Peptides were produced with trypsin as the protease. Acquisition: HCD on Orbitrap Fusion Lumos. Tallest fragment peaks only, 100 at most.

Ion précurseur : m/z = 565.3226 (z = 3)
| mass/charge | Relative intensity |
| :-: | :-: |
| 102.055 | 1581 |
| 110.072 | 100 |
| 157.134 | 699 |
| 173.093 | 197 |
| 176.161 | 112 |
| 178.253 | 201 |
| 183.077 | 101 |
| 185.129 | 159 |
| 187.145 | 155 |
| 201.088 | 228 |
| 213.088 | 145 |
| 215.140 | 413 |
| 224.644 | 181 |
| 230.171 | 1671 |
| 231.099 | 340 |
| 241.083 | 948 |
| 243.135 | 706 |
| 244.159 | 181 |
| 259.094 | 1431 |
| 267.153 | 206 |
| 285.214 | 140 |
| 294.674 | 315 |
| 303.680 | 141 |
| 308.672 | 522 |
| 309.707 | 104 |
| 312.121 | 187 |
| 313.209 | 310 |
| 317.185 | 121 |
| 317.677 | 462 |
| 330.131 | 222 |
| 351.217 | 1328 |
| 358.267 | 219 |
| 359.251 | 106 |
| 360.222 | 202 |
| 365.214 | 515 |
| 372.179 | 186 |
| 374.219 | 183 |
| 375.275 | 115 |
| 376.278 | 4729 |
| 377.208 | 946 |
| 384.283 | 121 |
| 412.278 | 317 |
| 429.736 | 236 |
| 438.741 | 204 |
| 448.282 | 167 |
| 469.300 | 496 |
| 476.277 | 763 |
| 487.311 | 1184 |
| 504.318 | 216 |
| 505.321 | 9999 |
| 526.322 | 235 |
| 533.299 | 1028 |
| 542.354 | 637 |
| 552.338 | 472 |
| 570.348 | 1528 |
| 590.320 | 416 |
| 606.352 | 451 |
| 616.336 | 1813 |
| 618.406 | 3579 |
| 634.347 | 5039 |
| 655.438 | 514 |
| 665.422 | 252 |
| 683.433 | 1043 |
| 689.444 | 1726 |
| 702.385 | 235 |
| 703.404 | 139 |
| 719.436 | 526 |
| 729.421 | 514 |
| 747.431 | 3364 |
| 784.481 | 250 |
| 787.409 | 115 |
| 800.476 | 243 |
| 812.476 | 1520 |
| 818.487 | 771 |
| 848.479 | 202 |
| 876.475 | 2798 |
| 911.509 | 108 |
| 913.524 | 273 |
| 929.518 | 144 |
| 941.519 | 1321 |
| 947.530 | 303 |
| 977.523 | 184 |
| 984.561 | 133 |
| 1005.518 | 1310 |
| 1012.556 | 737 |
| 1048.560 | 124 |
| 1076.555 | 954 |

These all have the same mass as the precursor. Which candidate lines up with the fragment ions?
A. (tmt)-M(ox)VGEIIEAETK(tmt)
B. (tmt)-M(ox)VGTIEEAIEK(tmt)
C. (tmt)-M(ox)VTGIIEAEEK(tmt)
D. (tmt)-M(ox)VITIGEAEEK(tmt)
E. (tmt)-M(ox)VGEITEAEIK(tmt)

B fits best.

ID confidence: 99%
Ions assigned: imm. E (102.055) | int(AI-CO) (157.134) | int(EA-CO) (173.093) | int(EA-H2O) (183.077) | int(AI) (185.129) | int(TI-CO) (187.145) | int(EA) (201.088) | int(TI) (215.140) | cleaved tag (230.171) | int(EE-CO) (231.099) | int(EE-H2O) (241.083) | int(IE) (243.135) | y2-H2O++ (244.159) | int(EE) (259.094) | y3++ (309.707) | int(EEA-H2O) (312.121) | int(EEA) (330.131) | y1-H2O (358.267) | y1-NH3 (359.251) | int(IEE) (372.179) | y1 (376.278) | b1 (377.208) | b2-CH4SO (412.278) | a2 (448.282) | b3-CH4SO (469.300) | b2 (476.277) | y2-H2O (487.311) | y2 (505.321) | b3 (533.299) | b4-CH4SO (570.348) | a4 (606.352) | b4-H2O (616.336) | y3 (618.406) | b4 (634.347) | b5-CH4SO (683.433) | y4 (689.444) | a5 (719.436) | b5-H2O (729.421) | b5 (747.431) | y5-H2O (800.476) | b6-CH4SO (812.476) | y5 (818.487) | a6 (848.479) | b6 (876.475) | y6-H2O (929.518) | b7-CH4SO (941.519) | y6 (947.530) | a7 (977.523) | b7 (1005.518) | b8-CH4SO (1012.556) | a8 (1048.560) | b8 (1076.555)